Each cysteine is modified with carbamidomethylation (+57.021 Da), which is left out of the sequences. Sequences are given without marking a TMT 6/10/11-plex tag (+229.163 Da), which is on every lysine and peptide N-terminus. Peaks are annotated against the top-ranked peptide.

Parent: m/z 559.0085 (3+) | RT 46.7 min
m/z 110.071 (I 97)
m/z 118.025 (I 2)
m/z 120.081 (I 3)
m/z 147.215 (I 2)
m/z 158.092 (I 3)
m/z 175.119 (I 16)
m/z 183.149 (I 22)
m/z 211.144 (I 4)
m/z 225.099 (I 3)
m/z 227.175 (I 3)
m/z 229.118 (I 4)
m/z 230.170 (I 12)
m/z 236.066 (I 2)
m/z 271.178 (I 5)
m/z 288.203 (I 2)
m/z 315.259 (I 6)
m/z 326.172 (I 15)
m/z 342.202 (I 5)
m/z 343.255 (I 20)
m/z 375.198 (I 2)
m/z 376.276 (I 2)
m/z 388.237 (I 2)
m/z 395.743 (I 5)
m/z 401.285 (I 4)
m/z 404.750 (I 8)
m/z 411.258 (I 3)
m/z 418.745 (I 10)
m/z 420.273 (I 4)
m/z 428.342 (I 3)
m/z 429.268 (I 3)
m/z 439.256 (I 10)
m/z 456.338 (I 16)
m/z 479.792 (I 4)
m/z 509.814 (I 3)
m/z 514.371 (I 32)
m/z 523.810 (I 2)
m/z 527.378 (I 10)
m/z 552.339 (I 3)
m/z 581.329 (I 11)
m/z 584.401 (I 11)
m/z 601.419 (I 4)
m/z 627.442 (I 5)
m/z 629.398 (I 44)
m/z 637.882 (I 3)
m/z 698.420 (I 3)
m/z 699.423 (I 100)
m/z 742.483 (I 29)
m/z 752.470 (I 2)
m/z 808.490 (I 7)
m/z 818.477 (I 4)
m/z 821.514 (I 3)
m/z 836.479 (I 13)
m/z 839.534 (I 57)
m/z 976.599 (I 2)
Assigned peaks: 110.071 imm. H, 158.092 y1-NH3, 175.119 y1, 183.149 internal PI-CO, 211.144 internal PI, 227.175 internal LL, 229.118 internal ID, 230.170 intact tag, 271.178 y2-NH3, 288.203 y2, 315.259 a1, 326.172 internal PID, 342.202 internal IDL, 343.255 b1, 401.285 y3, 418.745 b6²⁺, 420.273 y7²⁺, 428.342 a2, 439.256 internal PIDL, 456.338 b2, 479.792 y8-H2O²⁺, 514.371 y4, 523.810 b8²⁺, 527.378 b3, 552.339 internal PIDLL, 581.329 b9²⁺, 584.401 b4, 629.398 y5, 699.423 b5, 742.483 y6, 808.490 a6, 818.477 b6-H2O, 821.514 y7-H2O, 836.479 b6, 839.534 y7, 976.599 y8
Matches:
1. LLAGDHPIDLLLR: very high, 99%
PTMs: only the fixed ones
Elemental formula: C74[13C]4H132N19[15N]O20
Explained intensity: 91%
Backbone bonds with an ion: 12 of 12
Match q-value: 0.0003
Protein match: SPARC-like protein 1 (SPARCL1, Q14515)
Protein positions: 567-579
Protein's organism: Homo sapiens
Order not shown by the fragments: none

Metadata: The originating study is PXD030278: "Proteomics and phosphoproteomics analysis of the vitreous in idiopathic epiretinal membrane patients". The sample is from Homo sapiens. Conditions of this sample: material: vitreous humor. Proteolytic enzyme: trypsin. Data were collected with HCD fragmentation on Orbitrap Exploris 480.